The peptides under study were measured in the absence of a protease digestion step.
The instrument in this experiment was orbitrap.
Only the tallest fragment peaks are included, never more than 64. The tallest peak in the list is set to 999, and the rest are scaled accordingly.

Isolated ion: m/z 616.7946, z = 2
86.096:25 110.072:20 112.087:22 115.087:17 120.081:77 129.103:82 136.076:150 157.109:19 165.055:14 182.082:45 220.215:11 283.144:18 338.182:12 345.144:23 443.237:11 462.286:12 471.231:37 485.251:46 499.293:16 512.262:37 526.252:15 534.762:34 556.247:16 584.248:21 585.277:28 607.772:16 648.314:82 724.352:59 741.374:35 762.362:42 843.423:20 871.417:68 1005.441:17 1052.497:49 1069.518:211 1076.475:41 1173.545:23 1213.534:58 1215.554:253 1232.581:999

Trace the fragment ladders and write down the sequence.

Charge 2+ and m/z 616.7946 put the neutral mass of the precursor at 1231.575 Da.

y series | from C-terminus | start H2O + H+ (19.018):
y1 182.082: +163.064 = Y
y2 345.144: +163.062 = Y
y4 648.314: +303.170 = a gap, perhaps F + R
y5 762.362: +114.048 = N
y7 1005.441: +243.079 = a gap, perhaps D + Q, or E + N
y8 1076.475: +71.034 = A
Difference between MH+ and the last y ion: 156.11 = R

b series (read from the N-terminus; start 1.007, a proton):
b 471.231: +470.224 = residues left unassigned
b 585.277: +114.046 = N
b 741.374: +156.097 = R
Remainder from the last b ion to MH+ minus water: 473.20 = residues left unassigned

The complement of y 345.144 lies 147.07 from b 741.374: F

Reading, N- to C-terminus: RA{243.079}NRFYY (unresolved stretches are given as masses).

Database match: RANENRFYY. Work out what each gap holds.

243.079 Da is NE, whose residues add up to 243.086.
Peptide mass: 1231.573 Da (calculated).

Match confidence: 99%
What each peak is:
112.087 immonium R-17
120.081 immonium F
136.076 immonium Y
182.082 y1
345.144 y2
443.237 a4
471.231 b4
526.252 b8^2
585.277 b5
648.314 y4
724.352 b6-17
741.374 b6
762.362 y5
871.417 b7-17
1005.441 y7
1076.475 y8
1232.581 precursor